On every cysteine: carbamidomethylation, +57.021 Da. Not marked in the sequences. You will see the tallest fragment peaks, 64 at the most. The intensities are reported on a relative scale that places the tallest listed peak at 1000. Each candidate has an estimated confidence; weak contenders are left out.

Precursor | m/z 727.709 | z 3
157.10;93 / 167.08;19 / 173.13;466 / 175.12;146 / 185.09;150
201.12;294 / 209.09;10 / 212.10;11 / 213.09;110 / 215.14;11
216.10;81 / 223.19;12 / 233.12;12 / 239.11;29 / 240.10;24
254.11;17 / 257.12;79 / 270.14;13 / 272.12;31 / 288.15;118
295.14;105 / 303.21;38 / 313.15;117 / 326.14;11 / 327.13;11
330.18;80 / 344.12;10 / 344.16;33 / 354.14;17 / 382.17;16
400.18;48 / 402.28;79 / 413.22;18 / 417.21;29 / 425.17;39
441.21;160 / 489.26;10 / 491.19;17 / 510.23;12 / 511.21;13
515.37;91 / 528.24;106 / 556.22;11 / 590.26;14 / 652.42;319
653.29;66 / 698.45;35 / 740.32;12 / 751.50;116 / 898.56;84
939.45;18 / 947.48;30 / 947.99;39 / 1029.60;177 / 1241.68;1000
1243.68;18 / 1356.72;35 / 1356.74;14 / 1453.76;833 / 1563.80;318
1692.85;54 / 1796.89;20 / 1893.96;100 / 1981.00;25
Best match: SLSPSQQPDPDMFVHIVKR 0.99
Explained intensity: 91%
Cleavages seen: 14 of 18
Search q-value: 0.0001
Protein: 4-hydroxybutyryl-CoA dehydratase (NVIE_017160, A0A060HL93)
Residues: 156-174
Residues the ladder does not order: S1-L2, S5-Q7, P10-D11
Peaks accounted for:
157.10;93 (SP-CO internal) / 167.08;19 (SP-H2O internal) / 173.13;466 (a_2) / 175.12;146 (y_1) / 185.09;150 (SP internal)
201.12;294 (b_2) / 209.09;10 (unknown) / 212.10;11 (unknown) / 213.09;110 (PD internal) / 215.14;11 (unknown)
216.10;81 (SQ internal) / 223.19;12 (unknown) / 233.12;12 (unknown) / 239.11;29 (unknown) / 240.10;24 (unknown)
254.11;17 (SPS-H2O internal) / 257.12;79 (QQ internal) / 270.14;13 (b_3-H2O) / 272.12;31 (SPS internal) / 288.15;118 (b_3)
295.14;105 (PSQ-H2O internal) / 303.21;38 (y_2) / 313.15;117 (PSQ internal) / 326.14;11 (SQQ-H2O internal) / 327.13;11 (unknown)
330.18;80 (unknown) / 344.12;10 (unknown) / 344.16;33 (SQQ internal) / 354.14;17 (unknown) / 382.17;16 (unknown)
400.18;48 (SPSQ internal) / 402.28;79 (y_3) / 413.22;18 (unknown) / 417.21;29 (unknown) / 425.17;39 (PDPD internal)
441.21;160 (PSQQ internal) / 489.26;10 (unknown) / 491.19;17 (PDMF internal) / 510.23;12 (unknown) / 511.21;13 (unknown)
515.37;91 (y_4) / 528.24;106 (unknown) / 556.22;11 (unknown) / 590.26;14 (PDMFV internal) / 652.42;319 (y_5)
653.29;66 (PSQQPD internal) / 698.45;35 (unknown) / 740.32;12 (unknown) / 751.50;116 (y_6) / 898.56;84 (y_7)
939.45;18 (unknown) / 947.48;30 (y_16++) / 947.99;39 (unknown) / 1029.60;177 (y_8) / 1241.68;1000 (y_10)
1243.68;18 (unknown) / 1356.72;35 (y_11) / 1356.74;14 (unknown) / 1453.76;833 (y_12) / 1563.80;318 (y_13-H2O)
1692.85;54 (y_14-NH3) / 1796.89;20 (y_15) / 1893.96;100 (y_16) / 1981.00;25 (y_17)

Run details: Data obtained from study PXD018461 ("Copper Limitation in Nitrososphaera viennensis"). The analysed material came from Nitrososphaera viennensis EN76. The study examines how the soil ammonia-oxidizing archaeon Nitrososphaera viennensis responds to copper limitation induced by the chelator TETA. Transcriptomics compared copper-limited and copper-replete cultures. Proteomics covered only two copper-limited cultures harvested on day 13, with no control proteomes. Sample details: strain: EN76; material: cells; treatment: copper limitation (TETA chelator); time: 13 days; extract: TRIzol protein extract. The proteins were cleaved with trypsin. The instrument used was Q Exactive Plus. Note that fragments of known charge are reported as if singly charged.